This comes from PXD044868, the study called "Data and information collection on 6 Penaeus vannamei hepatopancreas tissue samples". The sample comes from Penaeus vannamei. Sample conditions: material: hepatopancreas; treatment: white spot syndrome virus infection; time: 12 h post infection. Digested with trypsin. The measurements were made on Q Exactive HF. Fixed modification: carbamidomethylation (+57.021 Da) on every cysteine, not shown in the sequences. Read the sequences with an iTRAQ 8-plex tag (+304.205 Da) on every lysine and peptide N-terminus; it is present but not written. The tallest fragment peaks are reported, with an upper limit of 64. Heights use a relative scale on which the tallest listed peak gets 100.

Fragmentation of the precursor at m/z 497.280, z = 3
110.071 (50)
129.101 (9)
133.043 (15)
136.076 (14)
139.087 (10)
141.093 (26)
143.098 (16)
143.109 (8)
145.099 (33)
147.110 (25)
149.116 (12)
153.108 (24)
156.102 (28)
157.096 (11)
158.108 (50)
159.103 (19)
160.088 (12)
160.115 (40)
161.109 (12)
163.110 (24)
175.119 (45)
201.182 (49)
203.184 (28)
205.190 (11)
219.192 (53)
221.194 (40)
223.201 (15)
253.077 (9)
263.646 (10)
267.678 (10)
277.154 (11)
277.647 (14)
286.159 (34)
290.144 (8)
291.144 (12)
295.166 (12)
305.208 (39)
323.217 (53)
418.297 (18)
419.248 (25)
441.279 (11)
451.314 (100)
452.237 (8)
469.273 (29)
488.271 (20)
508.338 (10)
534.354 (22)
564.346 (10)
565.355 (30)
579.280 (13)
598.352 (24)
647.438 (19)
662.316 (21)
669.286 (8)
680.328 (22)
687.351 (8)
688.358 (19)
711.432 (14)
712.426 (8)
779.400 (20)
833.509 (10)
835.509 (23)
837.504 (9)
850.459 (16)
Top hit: NCTVIM[Oxidation]K [high]
Modified residues: oxidation on M6
Theoretical neutral mass: 1488.8254 Da
Intensity explained: 24%
Bonds covered: 6 of 6
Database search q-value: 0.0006
Protein match: Xylose isomerase (C7M84_007987, A0A3R7PJ76)
Protein positions: 587-593
Observed mass: 1488.818 Da
Order taken from the database: none
Marked peaks:
133.043  C(cam) immonium
305.208  tag ion
419.248  b1
451.314  y1
534.354  y2-CH4SO
579.280  b2
598.352  y2
647.438  y3-CH4SO
662.316  b3-H2O
680.328  b3
711.432  y3
779.400  b4